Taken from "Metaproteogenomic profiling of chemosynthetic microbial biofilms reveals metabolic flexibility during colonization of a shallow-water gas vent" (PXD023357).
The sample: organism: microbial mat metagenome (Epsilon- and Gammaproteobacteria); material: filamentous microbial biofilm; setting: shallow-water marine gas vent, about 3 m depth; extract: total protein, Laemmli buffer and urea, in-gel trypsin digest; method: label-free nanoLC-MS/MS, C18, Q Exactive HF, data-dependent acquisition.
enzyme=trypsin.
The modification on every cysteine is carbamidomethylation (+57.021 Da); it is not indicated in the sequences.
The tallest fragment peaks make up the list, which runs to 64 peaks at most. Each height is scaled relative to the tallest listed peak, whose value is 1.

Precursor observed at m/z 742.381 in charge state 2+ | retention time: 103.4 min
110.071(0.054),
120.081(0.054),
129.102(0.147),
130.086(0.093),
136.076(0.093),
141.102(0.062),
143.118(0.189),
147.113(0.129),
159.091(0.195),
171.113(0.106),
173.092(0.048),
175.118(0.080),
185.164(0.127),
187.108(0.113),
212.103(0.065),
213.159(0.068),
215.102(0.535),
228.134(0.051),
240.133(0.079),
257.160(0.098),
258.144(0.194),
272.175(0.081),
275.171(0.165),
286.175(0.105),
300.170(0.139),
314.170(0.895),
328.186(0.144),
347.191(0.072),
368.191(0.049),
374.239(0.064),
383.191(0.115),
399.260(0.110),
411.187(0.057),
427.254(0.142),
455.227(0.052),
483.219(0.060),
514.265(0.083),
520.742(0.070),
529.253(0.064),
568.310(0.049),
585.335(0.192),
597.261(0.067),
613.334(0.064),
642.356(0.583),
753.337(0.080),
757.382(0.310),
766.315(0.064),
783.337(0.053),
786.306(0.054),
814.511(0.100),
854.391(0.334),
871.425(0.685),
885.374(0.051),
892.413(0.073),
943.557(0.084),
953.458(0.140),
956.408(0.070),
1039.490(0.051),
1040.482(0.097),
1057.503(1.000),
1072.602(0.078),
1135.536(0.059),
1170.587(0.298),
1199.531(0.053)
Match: VDVLWNDGPNVQK, probability 0.99
Calculated monoisotopic mass: 1482.7467 Da; Share of listed intensity explained: 78%; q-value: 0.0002
Ion assignments:
y9 1057.503
b3 314.170
y8 871.425
y6 642.356
b2 215.102
y8-NH3 854.391
y7 757.382
y10 1170.587
imm W 159.091
y2-NH3 258.144
y5 585.335
y2 275.171
y1-H2O 129.102
int(DVL) 328.186
b4 427.254
int(LW) 300.170
y1 147.113
int(VL-CO) 185.164
a2 187.108
a4 399.260
a3 286.175
y2-H2O 257.160
y9-NH3 1040.482
y1-NH3 130.086
int(DVLW) 514.265
int(LW-CO) 272.175
y9-NH3(2+) 520.742
int(VL) 213.159
int(PN) 212.103
y9(2+) 529.253
y3 374.239
b5 613.334
y9-H2O 1039.490
int(VQ) 228.134
int(GPNV) 368.191
y5-NH3 568.310